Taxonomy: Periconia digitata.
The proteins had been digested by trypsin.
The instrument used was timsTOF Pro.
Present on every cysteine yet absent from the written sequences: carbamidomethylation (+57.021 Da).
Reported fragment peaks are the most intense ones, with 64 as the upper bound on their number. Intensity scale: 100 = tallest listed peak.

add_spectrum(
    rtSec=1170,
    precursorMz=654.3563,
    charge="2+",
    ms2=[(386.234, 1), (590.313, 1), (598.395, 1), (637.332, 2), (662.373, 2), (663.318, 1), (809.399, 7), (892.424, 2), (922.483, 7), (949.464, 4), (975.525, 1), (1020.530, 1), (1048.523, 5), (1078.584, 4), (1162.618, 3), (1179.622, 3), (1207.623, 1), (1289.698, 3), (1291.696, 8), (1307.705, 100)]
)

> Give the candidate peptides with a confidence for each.
KTGVIYGDDVLK
Estimated confidence: 0.99

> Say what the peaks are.
809.399 -> y7, 922.483 -> y8, 1078.584 -> y10, 1179.622 -> y11, 590.313 -> y11²⁺, 386.234 -> b4, 662.373 -> b6, 949.464 -> b9, 1048.523 -> b10, 1020.530 -> a10, 1307.705 -> prec

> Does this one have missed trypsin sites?
1 in total, after K1.

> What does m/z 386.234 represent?
The signal at m/z 386.234 is annotated b4: the first 4 residues (KTGV), charge 1+.

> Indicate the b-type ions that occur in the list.
b4, b6, b9 and b10.

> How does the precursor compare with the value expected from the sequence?
-11.6 ppm, based on a calculated m/z of 654.3639.